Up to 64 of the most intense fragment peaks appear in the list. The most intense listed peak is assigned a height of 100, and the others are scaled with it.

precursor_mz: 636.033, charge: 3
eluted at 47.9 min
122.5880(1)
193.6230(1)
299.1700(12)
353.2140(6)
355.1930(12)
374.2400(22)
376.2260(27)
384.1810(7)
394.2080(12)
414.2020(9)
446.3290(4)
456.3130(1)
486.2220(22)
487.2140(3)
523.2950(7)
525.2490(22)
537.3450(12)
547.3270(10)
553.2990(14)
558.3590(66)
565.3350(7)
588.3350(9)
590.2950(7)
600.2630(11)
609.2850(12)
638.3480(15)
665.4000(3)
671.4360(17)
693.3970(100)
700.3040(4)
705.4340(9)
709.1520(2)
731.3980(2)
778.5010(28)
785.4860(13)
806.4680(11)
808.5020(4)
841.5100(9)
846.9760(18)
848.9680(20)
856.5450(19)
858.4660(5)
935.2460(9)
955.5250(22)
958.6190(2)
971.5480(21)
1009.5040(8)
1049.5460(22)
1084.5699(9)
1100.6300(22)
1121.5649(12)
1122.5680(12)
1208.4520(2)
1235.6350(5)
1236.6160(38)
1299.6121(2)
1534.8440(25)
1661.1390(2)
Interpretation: LPAPSVAGIEDANIIAGVAK [probable]
PTMs: none
Elemental formula: C85H144N22O27
Calculated monoisotopic mass: 1905.0571 Da
Backbone bonds with an ion: 8 of 19
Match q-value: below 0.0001
Source protein: non-specific protein-tyrosine kinase (wzc, A5FN22)
Residues: 365-384
Neutral mass: 1905.077 Da
Marked peaks: 299.1700 is int(ANI) | 374.2400 is y_4 | 547.3270 is b_6-18 | 558.3590 is y_6 | 565.3350 is b_6 | 665.4000 is a_8 | 671.4360 is y_7 | 693.3970 is b_8 | 785.4860 is y_8 | 806.4680 is b_9 | 971.5480 is y_10 | 1121.5649 is b_12 | 1122.5680 is b_12 13C | 1235.6350 is b_13

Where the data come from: The sample was sourced from Flavobacterium johnsoniae. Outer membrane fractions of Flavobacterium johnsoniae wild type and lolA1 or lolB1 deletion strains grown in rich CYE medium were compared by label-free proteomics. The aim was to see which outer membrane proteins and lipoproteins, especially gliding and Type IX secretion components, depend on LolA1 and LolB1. Digest: trypsin. Spectrometer: timsTOF Pro.